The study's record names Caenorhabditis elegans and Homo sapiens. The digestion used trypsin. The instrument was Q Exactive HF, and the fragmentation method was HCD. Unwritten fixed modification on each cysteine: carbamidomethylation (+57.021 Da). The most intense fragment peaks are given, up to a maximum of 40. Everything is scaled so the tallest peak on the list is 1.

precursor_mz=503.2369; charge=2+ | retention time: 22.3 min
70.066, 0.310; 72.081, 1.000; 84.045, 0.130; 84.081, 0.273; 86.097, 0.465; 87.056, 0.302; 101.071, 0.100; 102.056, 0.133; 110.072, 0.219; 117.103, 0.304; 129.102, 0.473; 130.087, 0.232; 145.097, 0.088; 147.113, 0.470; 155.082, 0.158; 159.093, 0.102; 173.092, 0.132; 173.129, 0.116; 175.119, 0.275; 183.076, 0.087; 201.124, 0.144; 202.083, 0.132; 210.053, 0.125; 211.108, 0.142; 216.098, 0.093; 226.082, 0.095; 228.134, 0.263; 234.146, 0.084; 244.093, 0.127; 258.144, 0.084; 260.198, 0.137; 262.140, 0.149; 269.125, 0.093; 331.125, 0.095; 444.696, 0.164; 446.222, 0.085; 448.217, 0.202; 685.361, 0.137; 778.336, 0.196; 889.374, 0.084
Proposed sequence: VQNSEWDK
Probability correct: 0.95
Calculated monoisotopic mass: 1004.4563 Da
Mass error: +2.9 ppm
Backbone bonds with an ion: 4 of 7
Residues the ladder does not order: V1-Q2, N3-E5
Labelled peaks: 72.081 -> imm(V), 84.045 -> imm(E-H2O), 84.081 -> imm(K-NH3), 87.056 -> imm(N), 101.071 -> imm(Q), 102.056 -> imm(E), 129.102 -> y(1)-H2O, 130.087 -> y(1)-NH3, 147.113 -> y(1), 159.093 -> imm(W), 211.108 -> b(2)-NH3, 228.134 -> b(2), 262.140 -> y(2), 331.125 -> internal NSE, 444.696 -> y(7)-H2O^2, 448.217 -> y(3), 778.336 -> y(6), 889.374 -> y(7)-NH3